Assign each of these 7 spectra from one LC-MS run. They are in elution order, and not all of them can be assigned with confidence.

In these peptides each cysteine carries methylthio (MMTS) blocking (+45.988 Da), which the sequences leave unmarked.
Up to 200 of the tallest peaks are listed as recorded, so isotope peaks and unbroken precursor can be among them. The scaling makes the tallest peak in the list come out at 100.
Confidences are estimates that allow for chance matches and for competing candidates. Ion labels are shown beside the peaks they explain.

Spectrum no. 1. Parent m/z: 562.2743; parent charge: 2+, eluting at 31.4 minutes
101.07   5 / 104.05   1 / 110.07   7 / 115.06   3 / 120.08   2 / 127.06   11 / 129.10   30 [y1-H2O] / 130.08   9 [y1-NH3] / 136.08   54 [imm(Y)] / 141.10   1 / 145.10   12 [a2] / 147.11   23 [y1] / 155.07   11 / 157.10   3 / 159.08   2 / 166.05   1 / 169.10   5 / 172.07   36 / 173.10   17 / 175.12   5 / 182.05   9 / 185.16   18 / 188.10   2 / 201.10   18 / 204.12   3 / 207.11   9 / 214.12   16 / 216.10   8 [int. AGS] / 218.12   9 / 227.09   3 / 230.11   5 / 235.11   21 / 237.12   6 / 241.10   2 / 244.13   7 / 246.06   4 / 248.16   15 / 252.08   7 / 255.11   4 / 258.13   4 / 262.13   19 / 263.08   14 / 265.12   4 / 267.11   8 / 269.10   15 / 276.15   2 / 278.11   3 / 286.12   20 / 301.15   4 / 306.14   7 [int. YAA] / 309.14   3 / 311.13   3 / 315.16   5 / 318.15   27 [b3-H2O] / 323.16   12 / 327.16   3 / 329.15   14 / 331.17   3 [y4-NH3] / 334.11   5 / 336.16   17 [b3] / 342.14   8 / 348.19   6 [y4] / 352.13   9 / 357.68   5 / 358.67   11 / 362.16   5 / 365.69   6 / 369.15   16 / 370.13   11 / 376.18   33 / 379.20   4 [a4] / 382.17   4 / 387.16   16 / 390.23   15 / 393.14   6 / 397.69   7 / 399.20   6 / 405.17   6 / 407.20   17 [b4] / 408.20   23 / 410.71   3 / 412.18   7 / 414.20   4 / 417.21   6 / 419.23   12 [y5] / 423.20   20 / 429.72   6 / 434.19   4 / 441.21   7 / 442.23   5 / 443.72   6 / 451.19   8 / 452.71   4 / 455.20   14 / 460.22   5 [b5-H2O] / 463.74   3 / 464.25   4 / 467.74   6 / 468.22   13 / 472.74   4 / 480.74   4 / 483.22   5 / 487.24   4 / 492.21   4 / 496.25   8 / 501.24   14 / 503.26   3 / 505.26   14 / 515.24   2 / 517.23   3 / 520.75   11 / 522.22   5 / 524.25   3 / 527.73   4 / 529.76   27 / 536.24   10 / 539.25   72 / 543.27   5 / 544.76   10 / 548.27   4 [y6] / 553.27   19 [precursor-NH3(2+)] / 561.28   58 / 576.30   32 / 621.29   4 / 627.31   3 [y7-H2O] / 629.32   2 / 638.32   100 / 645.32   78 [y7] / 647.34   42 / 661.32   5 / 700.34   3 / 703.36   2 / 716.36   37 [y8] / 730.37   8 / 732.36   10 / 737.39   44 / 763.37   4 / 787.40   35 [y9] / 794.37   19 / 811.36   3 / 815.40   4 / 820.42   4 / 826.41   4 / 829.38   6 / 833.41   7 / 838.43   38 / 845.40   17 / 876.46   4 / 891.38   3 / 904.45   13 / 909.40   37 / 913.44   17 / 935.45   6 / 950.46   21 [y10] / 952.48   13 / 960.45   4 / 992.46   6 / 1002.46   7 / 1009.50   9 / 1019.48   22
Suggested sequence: ATYAAPEAGSGK with an M+1 precursor - 99%
Organism: Heligmosomoides polygyrus

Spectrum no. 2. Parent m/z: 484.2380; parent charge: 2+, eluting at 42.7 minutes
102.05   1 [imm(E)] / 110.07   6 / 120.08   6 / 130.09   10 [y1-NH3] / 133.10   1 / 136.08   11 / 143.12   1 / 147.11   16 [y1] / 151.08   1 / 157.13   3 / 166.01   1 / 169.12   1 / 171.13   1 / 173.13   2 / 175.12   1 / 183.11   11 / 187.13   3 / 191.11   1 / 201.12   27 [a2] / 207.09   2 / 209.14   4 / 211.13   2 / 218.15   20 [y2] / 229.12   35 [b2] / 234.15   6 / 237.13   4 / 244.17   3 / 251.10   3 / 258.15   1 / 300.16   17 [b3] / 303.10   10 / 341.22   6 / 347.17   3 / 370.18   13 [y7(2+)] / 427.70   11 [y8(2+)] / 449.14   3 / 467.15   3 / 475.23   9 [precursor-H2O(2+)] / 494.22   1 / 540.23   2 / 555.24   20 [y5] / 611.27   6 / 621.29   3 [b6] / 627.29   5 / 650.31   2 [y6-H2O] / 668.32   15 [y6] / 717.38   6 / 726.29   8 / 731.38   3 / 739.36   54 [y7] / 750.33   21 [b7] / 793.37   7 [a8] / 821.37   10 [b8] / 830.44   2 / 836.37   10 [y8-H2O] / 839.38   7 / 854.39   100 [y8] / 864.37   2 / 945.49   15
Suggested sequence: IDALGEEAK + a sodium ion in place of a proton (+21.982 Da) (site open) - 90%
Organism: Heligmosomoides polygyrus

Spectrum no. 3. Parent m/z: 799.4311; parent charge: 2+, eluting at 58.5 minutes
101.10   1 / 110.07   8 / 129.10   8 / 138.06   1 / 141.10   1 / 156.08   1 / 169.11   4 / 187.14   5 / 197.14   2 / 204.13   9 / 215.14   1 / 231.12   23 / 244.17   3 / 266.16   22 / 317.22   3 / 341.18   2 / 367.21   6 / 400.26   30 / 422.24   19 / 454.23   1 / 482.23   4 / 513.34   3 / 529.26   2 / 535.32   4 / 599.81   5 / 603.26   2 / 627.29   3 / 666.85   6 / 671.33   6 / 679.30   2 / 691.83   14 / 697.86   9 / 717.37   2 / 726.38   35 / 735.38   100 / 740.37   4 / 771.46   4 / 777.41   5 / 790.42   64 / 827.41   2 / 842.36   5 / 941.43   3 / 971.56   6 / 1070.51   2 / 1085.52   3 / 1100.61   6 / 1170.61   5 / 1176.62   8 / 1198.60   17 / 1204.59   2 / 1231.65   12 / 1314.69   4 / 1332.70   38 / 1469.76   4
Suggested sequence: unknown

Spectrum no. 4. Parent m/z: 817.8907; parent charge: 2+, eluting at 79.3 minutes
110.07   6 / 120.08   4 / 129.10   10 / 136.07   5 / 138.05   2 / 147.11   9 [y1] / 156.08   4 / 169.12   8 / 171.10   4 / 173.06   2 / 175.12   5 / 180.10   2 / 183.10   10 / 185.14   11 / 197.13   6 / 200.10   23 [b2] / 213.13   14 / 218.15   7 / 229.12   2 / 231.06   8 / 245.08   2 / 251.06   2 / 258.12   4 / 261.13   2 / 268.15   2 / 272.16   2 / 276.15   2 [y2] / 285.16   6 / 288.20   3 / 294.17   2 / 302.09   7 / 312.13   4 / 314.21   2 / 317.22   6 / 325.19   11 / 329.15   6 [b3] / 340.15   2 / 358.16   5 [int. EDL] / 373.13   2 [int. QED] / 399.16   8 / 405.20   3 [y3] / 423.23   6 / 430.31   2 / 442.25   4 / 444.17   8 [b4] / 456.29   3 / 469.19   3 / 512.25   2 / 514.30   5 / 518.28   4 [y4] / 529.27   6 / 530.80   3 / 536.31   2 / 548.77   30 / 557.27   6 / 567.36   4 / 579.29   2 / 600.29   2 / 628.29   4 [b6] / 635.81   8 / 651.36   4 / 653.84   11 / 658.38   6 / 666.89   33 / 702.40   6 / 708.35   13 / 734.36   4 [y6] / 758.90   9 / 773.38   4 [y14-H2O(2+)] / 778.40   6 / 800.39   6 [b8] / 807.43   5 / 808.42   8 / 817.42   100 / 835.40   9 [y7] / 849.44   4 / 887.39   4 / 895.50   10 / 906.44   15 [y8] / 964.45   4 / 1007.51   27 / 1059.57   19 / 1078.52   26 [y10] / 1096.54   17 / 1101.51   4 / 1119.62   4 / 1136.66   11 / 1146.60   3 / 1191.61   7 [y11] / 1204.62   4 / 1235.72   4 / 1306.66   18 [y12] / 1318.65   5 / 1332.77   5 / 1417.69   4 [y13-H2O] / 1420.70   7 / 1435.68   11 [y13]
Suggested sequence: AQEDLATATSQ[+0.9840]LEEK - 98%
Organism: Heligmosomoides polygyrus

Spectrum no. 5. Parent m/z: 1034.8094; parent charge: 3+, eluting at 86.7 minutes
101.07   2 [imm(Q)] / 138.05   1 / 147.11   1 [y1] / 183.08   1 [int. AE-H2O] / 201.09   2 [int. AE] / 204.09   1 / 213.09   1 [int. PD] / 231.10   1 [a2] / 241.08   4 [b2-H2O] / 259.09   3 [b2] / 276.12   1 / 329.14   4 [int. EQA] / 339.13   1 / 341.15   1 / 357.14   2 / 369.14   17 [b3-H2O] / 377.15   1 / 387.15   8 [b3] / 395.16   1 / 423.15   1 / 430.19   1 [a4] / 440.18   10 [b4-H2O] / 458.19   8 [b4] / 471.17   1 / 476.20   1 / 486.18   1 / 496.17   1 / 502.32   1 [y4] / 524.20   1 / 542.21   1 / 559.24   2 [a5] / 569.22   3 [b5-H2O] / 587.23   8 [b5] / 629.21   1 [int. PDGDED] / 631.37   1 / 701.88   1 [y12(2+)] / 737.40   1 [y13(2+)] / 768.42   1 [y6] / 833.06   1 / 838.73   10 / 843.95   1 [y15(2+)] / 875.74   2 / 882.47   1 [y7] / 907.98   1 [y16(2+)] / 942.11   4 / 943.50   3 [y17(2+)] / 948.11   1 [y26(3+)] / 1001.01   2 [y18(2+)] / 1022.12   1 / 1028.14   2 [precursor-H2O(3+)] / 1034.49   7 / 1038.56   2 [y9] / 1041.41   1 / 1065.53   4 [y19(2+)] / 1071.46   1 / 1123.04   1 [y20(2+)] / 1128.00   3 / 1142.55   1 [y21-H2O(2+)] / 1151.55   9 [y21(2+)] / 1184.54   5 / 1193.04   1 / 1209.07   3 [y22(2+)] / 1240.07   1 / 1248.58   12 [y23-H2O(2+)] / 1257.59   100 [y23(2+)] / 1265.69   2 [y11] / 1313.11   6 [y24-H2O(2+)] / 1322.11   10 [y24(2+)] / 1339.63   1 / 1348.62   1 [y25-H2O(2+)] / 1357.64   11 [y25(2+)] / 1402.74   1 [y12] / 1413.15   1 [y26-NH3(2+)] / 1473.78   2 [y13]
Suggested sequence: EEQAEPDGDEDAQNVAHNLGVNHEELLK with an M+2 precursor - 99%
Organism: Heligmosomoides polygyrus

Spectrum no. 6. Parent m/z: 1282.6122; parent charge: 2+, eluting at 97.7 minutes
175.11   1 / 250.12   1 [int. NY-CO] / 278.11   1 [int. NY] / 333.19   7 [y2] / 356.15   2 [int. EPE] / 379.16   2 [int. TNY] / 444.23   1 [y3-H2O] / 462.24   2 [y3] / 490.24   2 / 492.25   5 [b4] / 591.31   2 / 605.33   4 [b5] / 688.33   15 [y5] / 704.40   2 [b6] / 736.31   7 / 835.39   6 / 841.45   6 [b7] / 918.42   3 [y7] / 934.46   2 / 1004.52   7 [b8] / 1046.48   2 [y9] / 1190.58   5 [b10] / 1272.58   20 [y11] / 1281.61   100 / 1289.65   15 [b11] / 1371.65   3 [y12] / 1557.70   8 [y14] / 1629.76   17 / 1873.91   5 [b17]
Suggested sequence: ITNYIVHYGEVPEGATEPEEWK with an M+3 precursor - 99%

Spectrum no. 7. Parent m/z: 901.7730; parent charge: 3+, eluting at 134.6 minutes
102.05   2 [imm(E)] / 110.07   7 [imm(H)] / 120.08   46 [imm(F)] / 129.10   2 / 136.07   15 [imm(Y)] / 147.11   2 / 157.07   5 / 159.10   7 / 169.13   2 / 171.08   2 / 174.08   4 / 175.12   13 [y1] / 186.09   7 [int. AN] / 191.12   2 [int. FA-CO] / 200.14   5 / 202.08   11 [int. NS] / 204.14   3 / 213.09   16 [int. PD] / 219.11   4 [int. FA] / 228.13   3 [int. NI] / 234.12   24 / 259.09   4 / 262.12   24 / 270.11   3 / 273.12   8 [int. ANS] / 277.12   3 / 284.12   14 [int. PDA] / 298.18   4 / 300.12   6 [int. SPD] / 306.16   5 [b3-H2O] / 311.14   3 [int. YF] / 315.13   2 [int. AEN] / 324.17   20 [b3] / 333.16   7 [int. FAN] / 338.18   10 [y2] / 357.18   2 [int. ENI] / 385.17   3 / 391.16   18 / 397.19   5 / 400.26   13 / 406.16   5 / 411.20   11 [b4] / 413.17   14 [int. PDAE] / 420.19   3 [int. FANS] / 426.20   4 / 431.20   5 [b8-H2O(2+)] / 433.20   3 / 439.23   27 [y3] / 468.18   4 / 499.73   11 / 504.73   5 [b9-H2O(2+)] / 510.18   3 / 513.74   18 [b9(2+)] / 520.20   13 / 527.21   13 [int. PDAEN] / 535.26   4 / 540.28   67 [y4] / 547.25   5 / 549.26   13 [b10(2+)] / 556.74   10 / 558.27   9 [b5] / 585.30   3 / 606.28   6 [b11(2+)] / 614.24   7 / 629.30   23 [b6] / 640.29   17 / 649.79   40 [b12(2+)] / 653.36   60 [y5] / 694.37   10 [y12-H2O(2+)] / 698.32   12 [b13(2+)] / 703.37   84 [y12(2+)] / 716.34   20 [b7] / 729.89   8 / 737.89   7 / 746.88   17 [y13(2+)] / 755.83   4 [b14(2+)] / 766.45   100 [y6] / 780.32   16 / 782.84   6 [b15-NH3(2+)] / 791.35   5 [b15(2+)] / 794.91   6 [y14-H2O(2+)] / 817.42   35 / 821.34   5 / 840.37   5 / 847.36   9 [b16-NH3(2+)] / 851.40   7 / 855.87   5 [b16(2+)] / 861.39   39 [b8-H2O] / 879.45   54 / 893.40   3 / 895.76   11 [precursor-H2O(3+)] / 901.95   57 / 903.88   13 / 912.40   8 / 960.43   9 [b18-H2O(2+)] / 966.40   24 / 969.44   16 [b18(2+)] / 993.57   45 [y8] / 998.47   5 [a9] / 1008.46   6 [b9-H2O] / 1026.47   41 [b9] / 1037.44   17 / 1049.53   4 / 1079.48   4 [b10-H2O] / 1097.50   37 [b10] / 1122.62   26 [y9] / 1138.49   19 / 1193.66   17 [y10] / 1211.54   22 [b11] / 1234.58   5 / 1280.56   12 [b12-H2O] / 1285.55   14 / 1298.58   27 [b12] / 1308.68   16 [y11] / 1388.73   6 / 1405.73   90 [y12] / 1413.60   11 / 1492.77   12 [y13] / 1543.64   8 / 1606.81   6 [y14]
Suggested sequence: SVHSFASYFANSPDAENILLTTYR - 99%
Organism: Heligmosomoides polygyrus | Cleavage: one end was not made by the enzyme

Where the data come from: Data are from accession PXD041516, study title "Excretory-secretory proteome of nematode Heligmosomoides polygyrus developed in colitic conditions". Source species: Heligmosomoides polygyrus bakeri. L4 larvae collected 6 days post infection, cultured in vitro by sex; excretory-secretory proteins trypsin digested; LC-MS/MS on LTQ Orbitrap Elite (HCD); Mascot search against NCBInr Nematoda. Sample details: material: excretory-secretory products; time: L4 stage (6 days post infection). Digestion was done with trypsin. The data come from LTQ Orbitrap Elite.